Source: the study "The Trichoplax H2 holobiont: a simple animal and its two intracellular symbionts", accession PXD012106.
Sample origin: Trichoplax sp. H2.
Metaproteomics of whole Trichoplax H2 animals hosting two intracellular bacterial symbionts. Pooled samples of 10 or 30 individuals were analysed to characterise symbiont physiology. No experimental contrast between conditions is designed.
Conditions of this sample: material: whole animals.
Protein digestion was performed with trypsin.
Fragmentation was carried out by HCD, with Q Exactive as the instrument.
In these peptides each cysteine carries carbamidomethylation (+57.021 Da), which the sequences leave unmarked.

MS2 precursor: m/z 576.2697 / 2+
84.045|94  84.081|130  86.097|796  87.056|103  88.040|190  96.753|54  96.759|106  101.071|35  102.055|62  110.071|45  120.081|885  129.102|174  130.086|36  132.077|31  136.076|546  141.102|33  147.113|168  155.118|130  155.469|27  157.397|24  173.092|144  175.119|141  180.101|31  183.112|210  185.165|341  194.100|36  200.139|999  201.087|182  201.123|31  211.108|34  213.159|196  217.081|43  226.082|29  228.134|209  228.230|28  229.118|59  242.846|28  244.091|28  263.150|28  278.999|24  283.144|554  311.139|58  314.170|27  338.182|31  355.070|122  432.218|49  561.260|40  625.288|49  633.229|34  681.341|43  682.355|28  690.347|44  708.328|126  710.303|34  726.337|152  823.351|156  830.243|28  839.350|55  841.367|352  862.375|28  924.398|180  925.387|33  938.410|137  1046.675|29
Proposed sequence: NLTDFENNGK
Chance of being right: 99%
Lower-ranked matches: none found
Modified residues: none; Formula: C48H74N14O19; Theoretical neutral mass: 1150.5255 Da; Precursor mass error: -0.5 ppm; Order not shown by the fragments: N1-L2, N7-G9
Ions assigned:
m/z 84.045: Imm-E-H2O
m/z 84.081: Imm-K-NH3
m/z 86.097: Imm-L/I
m/z 87.056: a1
m/z 88.040: Imm-D
m/z 102.055: Imm-E
m/z 120.081: Imm-F
m/z 129.102: y1-H2O
m/z 130.086: y1-NH3
m/z 147.113: y1
m/z 200.139: a2
m/z 211.108: b2-NH3
m/z 217.081: TD internal
m/z 226.082: EN-H2O internal
m/z 228.134: b2
m/z 244.091: EN internal
m/z 432.218: y4
m/z 561.260: y5
m/z 708.328: y6
m/z 823.351: y7
m/z 924.398: y8